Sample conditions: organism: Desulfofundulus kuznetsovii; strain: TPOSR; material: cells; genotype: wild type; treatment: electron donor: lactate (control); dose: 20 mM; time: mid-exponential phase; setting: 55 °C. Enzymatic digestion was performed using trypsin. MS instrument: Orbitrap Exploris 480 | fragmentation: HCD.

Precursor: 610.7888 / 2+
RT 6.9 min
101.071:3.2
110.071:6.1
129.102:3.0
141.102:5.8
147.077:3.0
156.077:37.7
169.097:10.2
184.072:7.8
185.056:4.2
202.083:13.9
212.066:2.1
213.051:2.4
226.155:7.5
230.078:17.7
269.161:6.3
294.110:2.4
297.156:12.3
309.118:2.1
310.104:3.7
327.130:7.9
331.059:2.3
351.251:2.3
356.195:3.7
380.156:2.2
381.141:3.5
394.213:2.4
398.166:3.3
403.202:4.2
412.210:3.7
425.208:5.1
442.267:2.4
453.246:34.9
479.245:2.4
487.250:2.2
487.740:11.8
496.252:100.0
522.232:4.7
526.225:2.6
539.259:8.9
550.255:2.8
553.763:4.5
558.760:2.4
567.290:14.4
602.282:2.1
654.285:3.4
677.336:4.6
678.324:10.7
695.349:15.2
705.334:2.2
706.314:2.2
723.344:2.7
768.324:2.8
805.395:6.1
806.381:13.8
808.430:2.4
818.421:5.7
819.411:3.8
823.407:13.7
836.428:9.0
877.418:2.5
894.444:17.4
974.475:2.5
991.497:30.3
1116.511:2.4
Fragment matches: y1 +H = 156.077; y2 +I = 269.161; y3 +S = 356.195; y4 +P = 453.246; y5 +N = 567.290; y6 +Q = 695.349; y7 +Q = 823.407; y7²⁺ = 412.210; y8 +A = 894.444; y9 +P = 991.497; y9²⁺ = 496.252; y10²⁺ +D = 553.763; b2 +ND = 230.078; b3 +P = 327.130; b4 +A = 398.166; b5 +Q = 526.225; b6 +Q = 654.285; b7 +N = 768.324; y6-H2O = 677.336; y6-NH3 = 678.324; y7-H2O = 805.395; y7-NH3 = 806.381; y7-H2O²⁺ = 403.202; y8-NH3 = 877.418; y9-NH3 = 974.475; y9-H2O²⁺ = 487.250; y9-NH3²⁺ = 487.740; b2-H2O = 212.066; b2-NH3 = 213.051; b3-H2O = 309.118; b3-NH3 = 310.104; b4-H2O = 380.156; b4-NH3 = 381.141; a2 = 202.083; int PA-CO = 141.102; int PA = 169.097; int PAQ = 297.156; int PAQQN = 539.259; immonium Q = 101.071; immonium H = 110.071
Proposed peptide: NDPAQQNPSIH (firm)
Modifications: none; Chemical formula: C50H77N17O19; Calculated mass: 1219.5582 Da; Mass error: +4.0 ppm; Explained intensity: 84%; Bonds covered: 10 of 10; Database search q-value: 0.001